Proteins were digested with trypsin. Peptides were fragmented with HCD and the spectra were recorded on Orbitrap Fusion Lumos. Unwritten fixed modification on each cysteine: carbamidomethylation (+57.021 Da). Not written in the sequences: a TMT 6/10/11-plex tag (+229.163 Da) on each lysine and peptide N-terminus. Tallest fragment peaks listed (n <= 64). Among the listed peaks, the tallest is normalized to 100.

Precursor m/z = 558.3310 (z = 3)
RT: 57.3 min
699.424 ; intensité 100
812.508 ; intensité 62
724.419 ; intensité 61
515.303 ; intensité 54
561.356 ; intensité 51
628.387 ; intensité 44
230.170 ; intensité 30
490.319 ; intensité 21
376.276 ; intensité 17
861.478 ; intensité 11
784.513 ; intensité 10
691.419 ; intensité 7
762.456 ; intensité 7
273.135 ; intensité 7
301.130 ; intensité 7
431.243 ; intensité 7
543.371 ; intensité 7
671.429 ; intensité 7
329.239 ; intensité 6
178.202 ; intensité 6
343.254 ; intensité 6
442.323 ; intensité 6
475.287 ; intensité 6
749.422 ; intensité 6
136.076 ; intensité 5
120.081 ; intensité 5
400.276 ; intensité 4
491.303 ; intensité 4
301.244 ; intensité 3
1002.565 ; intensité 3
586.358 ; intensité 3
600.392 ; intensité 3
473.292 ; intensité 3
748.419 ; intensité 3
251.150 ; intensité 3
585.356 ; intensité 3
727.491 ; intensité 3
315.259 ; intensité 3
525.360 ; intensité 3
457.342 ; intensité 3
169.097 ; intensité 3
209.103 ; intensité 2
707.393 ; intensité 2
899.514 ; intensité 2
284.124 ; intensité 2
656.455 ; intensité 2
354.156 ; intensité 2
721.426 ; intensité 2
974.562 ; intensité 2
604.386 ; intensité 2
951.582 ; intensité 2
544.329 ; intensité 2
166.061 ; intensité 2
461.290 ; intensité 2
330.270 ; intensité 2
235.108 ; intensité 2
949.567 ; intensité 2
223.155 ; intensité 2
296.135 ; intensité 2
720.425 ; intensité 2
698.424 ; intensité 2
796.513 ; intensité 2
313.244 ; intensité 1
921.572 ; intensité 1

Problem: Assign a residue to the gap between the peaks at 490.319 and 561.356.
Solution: The match is alanine (A): gap 71.037, residue mass 71.037.

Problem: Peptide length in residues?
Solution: 11 amino acid residues.

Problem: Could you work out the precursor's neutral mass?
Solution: The neutral mass is 1671.971 Da, from (m/z − 1.00728) × 3.

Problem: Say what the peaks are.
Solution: 699.42 b5; 812.51 b6; 724.42 y4; 515.30 b3; 561.36 y3; 628.39 b4; 230.17 cleaved tag; 490.32 y2; 376.28 y1; 861.48 y5; 784.51 a6; 273.14 internal-HY-CO; 301.13 internal-HY; 431.24 y5(2+); 671.43 a5; 329.24 b1; 475.29 b7(2+); 136.08 immonium Y; 400.28 b2; 301.24 a1; 600.39 a4; 473.29 y2-NH3; 251.15 internal-LH; 707.39 y4-NH3; 974.56 y6; 544.33 y3-NH3; 235.11 internal-YA; 949.57 b7; 223.16 internal-LH-CO; 921.57 a7

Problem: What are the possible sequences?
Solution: VADIALHYANK 99%

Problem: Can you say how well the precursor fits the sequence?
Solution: That is an error of -0.1 ppm, since the calculated m/z is 558.3311.

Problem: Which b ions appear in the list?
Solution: b1, b2, b3, b4, b5, b6 and b7.

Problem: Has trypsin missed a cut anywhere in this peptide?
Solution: There are none.

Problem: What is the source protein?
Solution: T-complex protein 1 subunit theta (Cct8, P42932), residues 297 to 307; the same sequence is also encoded elsewhere (other genes: 1).